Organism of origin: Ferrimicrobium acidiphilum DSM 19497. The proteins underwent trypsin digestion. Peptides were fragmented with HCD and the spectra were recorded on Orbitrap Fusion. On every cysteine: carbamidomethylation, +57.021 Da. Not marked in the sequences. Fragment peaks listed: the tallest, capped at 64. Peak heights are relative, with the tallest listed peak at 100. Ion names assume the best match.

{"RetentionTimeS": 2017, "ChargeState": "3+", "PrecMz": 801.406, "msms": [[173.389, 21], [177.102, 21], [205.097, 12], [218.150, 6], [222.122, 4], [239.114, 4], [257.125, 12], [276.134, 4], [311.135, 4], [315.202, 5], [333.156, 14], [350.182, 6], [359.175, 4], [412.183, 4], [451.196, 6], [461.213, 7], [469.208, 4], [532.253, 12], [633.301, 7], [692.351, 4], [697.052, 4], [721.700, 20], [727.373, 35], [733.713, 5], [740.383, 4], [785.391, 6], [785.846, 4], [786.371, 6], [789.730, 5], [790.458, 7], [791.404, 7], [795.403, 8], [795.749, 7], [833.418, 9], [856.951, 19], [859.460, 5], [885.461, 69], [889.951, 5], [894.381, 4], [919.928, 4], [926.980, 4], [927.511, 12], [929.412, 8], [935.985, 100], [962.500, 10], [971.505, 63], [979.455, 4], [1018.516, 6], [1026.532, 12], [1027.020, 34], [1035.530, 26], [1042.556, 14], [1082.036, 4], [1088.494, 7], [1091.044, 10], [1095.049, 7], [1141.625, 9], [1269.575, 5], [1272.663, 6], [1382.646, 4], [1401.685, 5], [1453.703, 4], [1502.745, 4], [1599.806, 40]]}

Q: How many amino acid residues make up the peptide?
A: 23 residues in total.

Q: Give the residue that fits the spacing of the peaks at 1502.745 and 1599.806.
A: The spacing comes out at 97.061. That corresponds to proline (P), residue mass 97.053.

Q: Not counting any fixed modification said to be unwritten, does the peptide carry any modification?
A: Yes, it carries deamidation on N14.

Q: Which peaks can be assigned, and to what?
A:
| m/z | ion |
|---|---|
| 177.102 | a2 |
| 205.097 | b2 |
| 218.150 | y2 |
| 257.125 | int QQ |
| 276.134 | int FQ |
| 333.156 | b3 |
| 461.213 | b4 |
| 532.253 | b5 |
| 633.301 | b6 |
| 692.351 | y13-18(2+) |
| 785.391 | b8-18 |
| 786.371 | b8-17 |
| 790.458 | y8 |
| 791.404 | y15-18(2+) |
| 795.403 | precursor-18(3+) |
| 856.951 | y16(2+) |
| 885.461 | y17(2+) |
| 926.980 | y18-18(2+) |
| 935.985 | y18(2+) |
| 962.500 | y19-18(2+) |
| 971.505 | y19(2+) |
| 1026.532 | y20-18(2+) |
| 1027.020 | y20-17(2+) |
| 1035.530 | y20(2+) |
| 1042.556 | y10 |
| 1091.044 | y21-17(2+) |
| 1141.625 | y11 |
| 1272.663 | y12 |
| 1502.745 | y14 |
| 1599.806 | y15 |

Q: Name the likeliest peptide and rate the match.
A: GFQQATGIPTEMVN(deam)HSTGTLLAK
Confidence in the match: 98%

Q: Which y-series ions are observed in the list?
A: y2, y8, y10, y11, y12, y14, y15, y16, y17, y18, y19 and y20.

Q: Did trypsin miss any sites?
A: Missed cleavages: none.

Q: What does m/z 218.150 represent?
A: The ion observed at m/z 218.150 is y2. It represents the last 2 residues (AK), charge 1+.

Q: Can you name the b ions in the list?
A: b2, b3, b4, b5 and b6.